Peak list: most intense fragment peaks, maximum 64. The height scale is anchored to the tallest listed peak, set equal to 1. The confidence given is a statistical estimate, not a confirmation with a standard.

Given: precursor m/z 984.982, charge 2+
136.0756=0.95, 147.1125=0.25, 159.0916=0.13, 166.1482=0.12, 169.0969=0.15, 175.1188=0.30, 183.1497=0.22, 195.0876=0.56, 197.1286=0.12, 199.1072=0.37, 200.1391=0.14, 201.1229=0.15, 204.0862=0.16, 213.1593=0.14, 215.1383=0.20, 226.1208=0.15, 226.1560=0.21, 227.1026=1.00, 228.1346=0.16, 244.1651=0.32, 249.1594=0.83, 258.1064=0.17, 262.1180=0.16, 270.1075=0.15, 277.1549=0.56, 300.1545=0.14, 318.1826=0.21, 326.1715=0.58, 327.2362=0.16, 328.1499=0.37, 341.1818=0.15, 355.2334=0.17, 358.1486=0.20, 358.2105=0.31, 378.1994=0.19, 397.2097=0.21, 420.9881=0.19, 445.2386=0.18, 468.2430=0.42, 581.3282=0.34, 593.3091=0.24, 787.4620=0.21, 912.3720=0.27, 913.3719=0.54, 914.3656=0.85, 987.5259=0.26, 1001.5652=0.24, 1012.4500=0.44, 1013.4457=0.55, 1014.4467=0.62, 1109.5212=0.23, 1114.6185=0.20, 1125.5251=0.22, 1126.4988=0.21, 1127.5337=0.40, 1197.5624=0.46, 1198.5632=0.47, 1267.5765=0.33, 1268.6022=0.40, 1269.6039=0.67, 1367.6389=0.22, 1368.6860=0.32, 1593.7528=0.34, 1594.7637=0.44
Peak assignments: {"136.0756": "immonium Y", "249.1594": "a2", "326.1715": "int. PEV", "277.1549": "b2", "1594.7637": "b15-H2O iso1", "468.2430": "int. PEVAA", "328.1499": "int. TPE", "1593.7528": "b15-H2O", "581.3282": "int. PEVAAL", "244.1651": "y2", "358.2105": "y3", "912.3720": "y8", "147.1125": "y1", "397.2097": "int. PEVA", "226.1560": "y2-H2O", "1114.6185": "b11", "378.1994": "b3", "445.2386": "y4", "355.2334": "int. VAAL", "341.1818": "y3-NH3", "300.1545": "int. EVA"}
Proposed sequence: YLTPEVAALVGNC[Methylthio]FSNPK
Certainty: fairly high
Runners-up: none close
Elemental formula: C88H137N21O26S2
Calculated monoisotopic mass: 1967.9485 Da
Intensity explained: 36%
Bond coverage: 8 of 17
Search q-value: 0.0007
Protein match: LOW QUALITY PROTEIN: apolipophorins-like (LOC103505251, A0A3Q0IJI9)
Residues: 470-487
Precursor neutral mass: 1967.949 Da

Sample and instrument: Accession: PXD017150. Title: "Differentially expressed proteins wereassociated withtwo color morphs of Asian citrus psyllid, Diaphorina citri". The sample was obtained from Diaphorina citri. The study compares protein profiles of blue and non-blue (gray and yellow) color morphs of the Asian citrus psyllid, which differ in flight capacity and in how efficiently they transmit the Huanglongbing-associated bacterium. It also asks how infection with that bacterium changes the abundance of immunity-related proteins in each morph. Digestion protease: trypsin. Measured on Q Exactive.